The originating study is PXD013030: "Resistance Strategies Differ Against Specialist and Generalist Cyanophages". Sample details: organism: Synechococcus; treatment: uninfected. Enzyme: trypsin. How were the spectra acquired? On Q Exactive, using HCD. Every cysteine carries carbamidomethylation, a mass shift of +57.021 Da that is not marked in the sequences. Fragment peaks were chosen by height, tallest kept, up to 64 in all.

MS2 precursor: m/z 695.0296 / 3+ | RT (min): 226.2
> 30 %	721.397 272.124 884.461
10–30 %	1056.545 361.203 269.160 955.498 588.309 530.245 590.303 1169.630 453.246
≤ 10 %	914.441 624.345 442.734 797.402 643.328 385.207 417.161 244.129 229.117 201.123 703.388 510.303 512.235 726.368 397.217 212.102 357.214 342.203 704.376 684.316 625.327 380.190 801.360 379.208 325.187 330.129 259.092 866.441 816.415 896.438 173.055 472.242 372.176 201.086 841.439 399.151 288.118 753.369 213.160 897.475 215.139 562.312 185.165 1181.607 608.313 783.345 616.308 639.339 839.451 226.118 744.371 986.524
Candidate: GDVLSAEELLTAYPNLQHL, 99%
Molecular formula: C93H147N23O31
Mass error: +1.7 ppm
Neutral mass: 2082.067 Da
Order not fixed by the main ion series: G1-D2, A6-E8, H18-L19
Fragment annotation:
721.397,y6
272.124,b3
884.461,y7
1056.545,y9
361.203,y6++
269.160,y2
955.498,y8
590.303,internal PNLQH
1169.630,y10
453.246,internal PNLQ
914.441,b9
624.345,y5
442.734,y7++
385.207,b4
417.161,internal SAEE
244.129,a3
201.123,internal LS
510.303,y4
397.217,y3
212.102,internal PN
357.214,a4
704.376,y6-NH3
380.190,y3-NH3
801.360,b8
379.208,y3-H2O
325.187,internal PNL
330.129,internal AEE
259.092,internal EE
896.438,b9-H2O
173.055,b2
472.242,b5
372.176,internal EEL
201.086,internal AE
288.118,internal SAE
213.160,internal VL
897.475,y16-H2O++
215.139,internal LT
185.165,internal VL-CO
1181.607,b12-H2O
783.345,b8-H2O
Likely co-fragmented peptide: DLLVLDEVQAGLDIPSTQR (3+), giving b2 229.117, b3 342.203, y5 588.309, y7 816.415, y9 986.524